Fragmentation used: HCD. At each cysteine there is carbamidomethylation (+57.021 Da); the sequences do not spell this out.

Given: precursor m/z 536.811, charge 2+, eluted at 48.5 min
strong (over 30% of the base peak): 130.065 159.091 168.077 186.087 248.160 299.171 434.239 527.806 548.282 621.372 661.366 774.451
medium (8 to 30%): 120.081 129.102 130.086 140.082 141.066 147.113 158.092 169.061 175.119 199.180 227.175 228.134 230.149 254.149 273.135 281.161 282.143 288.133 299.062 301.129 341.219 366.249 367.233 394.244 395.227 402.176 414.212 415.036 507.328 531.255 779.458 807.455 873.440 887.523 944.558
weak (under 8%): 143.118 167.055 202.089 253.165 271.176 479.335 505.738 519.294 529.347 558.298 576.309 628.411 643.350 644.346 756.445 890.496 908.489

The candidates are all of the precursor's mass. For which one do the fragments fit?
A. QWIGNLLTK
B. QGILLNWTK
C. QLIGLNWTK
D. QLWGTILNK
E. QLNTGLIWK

Option B, QGILLNWTK.

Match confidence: 0.99
Fragment annotation: {"y5": 661.366, "y6": 774.451, "y4": 548.282, "parent-H2O++": 527.806, "y2": 248.160, "b2-H2O": 168.077, "b6-H2O": 621.372, "y3": 434.239, "immonium W": 159.091, "b3": 299.171, "b2": 186.087, "y1": 147.113, "y1-H2O": 129.102, "b4-NH3": 395.227, "b3-NH3": 282.143, "b3-H2O": 281.161, "b4-H2O": 394.244, "internal-IL-CO": 199.180, "y1-NH3": 130.086, "internal-LLN": 341.219, "b2-NH3": 169.061, "b5-H2O": 507.328, "internal-NW": 301.129, "y4-NH3": 531.255, "internal-LN": 228.134, "b7-H2O": 807.455, "internal-IL": 227.175, "internal-NW-CO": 273.135, "y8": 944.558, "y2-H2O": 230.149, "internal-LNW": 414.212, "a2": 158.092, "internal-WT": 288.133, "internal-NWT": 402.176, "b8-H2O": 908.489, "y5-NH3": 644.346, "a3": 271.176, "y5-H2O": 643.350, "y6-H2O": 756.445}